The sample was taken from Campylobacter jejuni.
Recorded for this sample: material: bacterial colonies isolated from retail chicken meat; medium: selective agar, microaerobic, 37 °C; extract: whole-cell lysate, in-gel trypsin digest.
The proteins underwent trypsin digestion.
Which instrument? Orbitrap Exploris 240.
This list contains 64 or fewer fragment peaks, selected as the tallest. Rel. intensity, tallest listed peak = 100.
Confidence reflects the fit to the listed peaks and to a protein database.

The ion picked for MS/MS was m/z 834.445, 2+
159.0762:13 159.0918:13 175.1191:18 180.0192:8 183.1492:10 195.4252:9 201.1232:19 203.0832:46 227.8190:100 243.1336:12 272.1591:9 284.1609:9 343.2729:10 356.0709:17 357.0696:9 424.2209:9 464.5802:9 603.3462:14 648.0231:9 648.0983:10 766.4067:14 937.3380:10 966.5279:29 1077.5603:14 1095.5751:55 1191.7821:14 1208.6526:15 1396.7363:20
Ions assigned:
- y1, 175.1191
- y5, 603.3462
- y6, 766.4067
- y8, 966.5279
- y9, 1095.5751
- y10, 1208.6526
- y12, 1396.7363
- b2, 159.0762
- b3, 272.1591
- y9-H2O, 1077.5603
Hits:
* SAISTIESLYSDLLR (near certain)
Modified residues: none; Backbone bonds with an ion: 8 of 14; Residues the ladder does not order: S1-A2, S4-T5, S8-L9, S11-L14